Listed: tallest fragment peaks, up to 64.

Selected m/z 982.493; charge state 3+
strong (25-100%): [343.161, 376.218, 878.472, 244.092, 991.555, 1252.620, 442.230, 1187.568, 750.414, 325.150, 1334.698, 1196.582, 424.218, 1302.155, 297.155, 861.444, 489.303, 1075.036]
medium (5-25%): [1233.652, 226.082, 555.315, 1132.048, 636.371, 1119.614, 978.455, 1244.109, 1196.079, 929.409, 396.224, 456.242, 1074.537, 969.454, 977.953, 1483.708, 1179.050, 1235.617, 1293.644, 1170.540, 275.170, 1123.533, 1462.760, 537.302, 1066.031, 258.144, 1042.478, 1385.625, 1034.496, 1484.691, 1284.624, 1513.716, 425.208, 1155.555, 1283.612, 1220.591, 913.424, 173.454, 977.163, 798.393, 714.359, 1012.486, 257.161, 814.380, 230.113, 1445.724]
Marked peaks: [(275.17, "y2"), (376.22, "y3"), (489.30, "y4"), (636.37, "y5"), (750.41, "y6"), (878.47, "y7"), (991.56, "y8"), (1119.61, "y9"), (1233.65, "y10"), (1334.70, "y11"), (1462.76, "y12"), (1074.54, "y19(2+)"), (1132.05, "y20(2+)"), (1196.08, "y21(2+)"), (1252.62, "y22(2+)"), (1302.16, "y23(2+)"), (244.09, "b2"), (343.16, "b3"), (442.23, "b4"), (555.32, "b5"), (798.39, "b7"), (1155.56, "b11"), (1283.61, "b12"), (1483.71, "b14"), (977.95, "b18(2+)"), (1034.50, "b19(2+)"), (257.16, "y2-18"), (258.14, "y2-17"), (861.44, "y7-17"), (1445.72, "y12-17"), (1066.03, "y19-17(2+)"), (1123.53, "y20-17(2+)"), (1187.57, "y21-17(2+)"), (1244.11, "y22-17(2+)"), (1293.64, "y23-17(2+)"), (226.08, "b2-18"), (325.15, "b3-18"), (424.22, "b4-18"), (537.30, "b5-18"), (230.11, "int QT"), (456.24, "int VIQD"), (978.46, "b18(2+)+i"), (1075.04, "y19(2+)+i"), (1196.58, "y21(2+)+i"), (1284.62, "b12+i")]
Top hit: ENVVIQDGKGDQAEQTNQIQNFITQK
P(correct): 0.99
PTMs: none | Calculated mass: 2944.4526 Da | Share of listed intensity explained: 85% | Backbone bonds with an ion: 19 of 25 | Protein's organism: Enterocloster citroniae | Precursor neutral mass: 2944.457 Da | Order not fixed by the main ion series: E1-N2, G8-D11, A13-E14, Q25-K26

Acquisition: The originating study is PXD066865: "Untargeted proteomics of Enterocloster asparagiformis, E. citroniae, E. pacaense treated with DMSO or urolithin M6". Study of urolithin metabolism by gut Enterocloster species. Cultures of E. asparagiformis, E. citroniae and E. pacaense were treated with urolithin M6 or DMSO vehicle, and untargeted proteomics was used to find proteins induced by the urolithin, leading to a 10-hydroxy urolithin dehydroxylase operon (uxd). Sample details: material: cell lysate; treatment: vehicle (DMSO); time: 4 h. enzyme=trypsin. MS instrument: Orbitrap Fusion.